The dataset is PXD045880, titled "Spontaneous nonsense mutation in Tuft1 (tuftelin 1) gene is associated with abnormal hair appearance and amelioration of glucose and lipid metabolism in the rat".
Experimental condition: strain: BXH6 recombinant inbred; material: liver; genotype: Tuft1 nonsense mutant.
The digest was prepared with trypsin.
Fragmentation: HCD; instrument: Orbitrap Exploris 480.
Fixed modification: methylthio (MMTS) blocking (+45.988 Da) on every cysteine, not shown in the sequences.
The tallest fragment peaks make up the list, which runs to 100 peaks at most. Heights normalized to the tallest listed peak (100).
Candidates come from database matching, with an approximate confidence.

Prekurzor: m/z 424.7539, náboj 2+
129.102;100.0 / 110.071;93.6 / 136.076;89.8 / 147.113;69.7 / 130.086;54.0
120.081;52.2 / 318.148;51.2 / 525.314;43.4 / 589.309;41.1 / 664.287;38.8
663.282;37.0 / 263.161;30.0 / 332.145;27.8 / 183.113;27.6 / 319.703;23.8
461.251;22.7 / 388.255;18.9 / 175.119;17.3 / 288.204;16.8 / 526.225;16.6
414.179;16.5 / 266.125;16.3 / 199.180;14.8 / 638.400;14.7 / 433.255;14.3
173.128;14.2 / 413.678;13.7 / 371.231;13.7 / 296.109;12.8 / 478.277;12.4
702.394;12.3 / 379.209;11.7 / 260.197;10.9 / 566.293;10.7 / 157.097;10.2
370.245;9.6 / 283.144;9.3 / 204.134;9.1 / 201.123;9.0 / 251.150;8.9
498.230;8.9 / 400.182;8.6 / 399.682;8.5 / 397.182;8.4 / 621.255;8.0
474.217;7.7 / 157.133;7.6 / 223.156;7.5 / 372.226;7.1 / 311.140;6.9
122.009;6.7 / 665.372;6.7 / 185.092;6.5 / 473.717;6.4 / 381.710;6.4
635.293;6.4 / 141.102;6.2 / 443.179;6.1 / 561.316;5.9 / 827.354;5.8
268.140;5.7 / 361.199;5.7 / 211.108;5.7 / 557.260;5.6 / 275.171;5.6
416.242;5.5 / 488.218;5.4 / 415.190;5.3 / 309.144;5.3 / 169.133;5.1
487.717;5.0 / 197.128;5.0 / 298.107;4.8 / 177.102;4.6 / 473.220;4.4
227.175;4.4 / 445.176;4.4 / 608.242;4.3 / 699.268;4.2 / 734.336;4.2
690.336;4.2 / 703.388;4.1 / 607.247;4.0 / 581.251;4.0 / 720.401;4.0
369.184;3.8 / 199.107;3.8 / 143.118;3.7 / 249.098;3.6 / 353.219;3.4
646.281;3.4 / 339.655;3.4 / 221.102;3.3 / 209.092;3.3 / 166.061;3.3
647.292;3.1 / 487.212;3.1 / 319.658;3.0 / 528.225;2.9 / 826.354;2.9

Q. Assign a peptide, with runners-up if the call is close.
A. [-17.0265]-QVLHQLK
Certainty: 0.98

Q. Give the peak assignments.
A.
mz,ion
110.071,immonium H
129.102,y(1)-H2O
130.086,y(1)-NH3
147.113,y(1)
183.113,a(2)
211.108,b(2)
260.197,y(2)
263.161,y(4) 2+
319.703,y(5) 2+
370.245,y(3)-H2O
371.231,y(3)-NH3
379.209,int LHQ
388.255,y(3)
416.242,parent-NH3 2+
433.255,a(4)
461.251,b(4)
478.277,int VLHQ
525.314,y(4)
561.316,a(5)
589.309,b(5)
638.400,y(5)
702.394,b(6)